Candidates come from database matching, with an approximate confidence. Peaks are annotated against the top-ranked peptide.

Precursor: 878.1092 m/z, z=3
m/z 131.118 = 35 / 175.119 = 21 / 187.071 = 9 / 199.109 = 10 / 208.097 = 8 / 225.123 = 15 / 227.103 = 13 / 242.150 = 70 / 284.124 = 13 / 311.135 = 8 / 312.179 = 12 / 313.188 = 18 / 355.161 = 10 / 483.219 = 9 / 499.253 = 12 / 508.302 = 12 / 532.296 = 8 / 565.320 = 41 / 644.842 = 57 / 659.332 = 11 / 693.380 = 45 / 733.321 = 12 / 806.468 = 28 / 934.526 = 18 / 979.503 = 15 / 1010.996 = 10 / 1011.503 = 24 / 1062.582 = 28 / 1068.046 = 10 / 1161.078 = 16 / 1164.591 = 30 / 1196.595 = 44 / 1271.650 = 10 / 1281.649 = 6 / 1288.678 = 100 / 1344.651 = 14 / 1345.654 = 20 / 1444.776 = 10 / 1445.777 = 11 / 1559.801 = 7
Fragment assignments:
175.119,y(1)+
312.179,y(2)+
508.302,y(4)+
565.320,y(5)+
693.380,y(6)+
806.468,y(7)+
934.526,y(8)+
1062.582,y(10)+
1288.678,y(12)+
644.842,y(12)++
1444.776,y(14)+
1559.801,y(15)+
1010.996,y(19)++
242.150,b(2)+
313.188,b(3)+
499.253,b(5)+
1344.651,b(13)+
1161.078,b(23)++
1271.650,y(12)-NH3+
225.123,b(2)-NH3+
187.071,GE internal
199.109,PE-CO internal
227.103,PE internal
284.124,PEG internal
355.161,PEGA internal
483.219,PEGAQ internal
1345.654,b(13)+ isotope
1445.777,y(14)+ isotope
Candidate: IQAGEIGEM(+15.99)KDGVPEGAQLQGPVHR, probability 99%
Formula: C111H182N34O38S | Calculated monoisotopic mass: 2631.3075 Da | Mass error: -0.7 ppm | Backbone bonds with an ion: 15 of 24 | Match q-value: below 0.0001 | Stretches of unproven order: I1-Q2, G4-E5, G7-K10, G12-V13, P14-E15, G16-A17, P22-V23

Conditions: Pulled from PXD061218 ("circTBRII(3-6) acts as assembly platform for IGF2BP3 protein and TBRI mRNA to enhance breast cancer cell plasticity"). Organism: Homo sapiens. Experimental condition: strain: MDA-MB-231; material: cell lysate; extract: RNA pull-down with biotinylated antisense probe, on-bead tryptic digest. The digestion used trypsin. Precursors were fragmented using HCD; instrument: Orbitrap Exploris 480.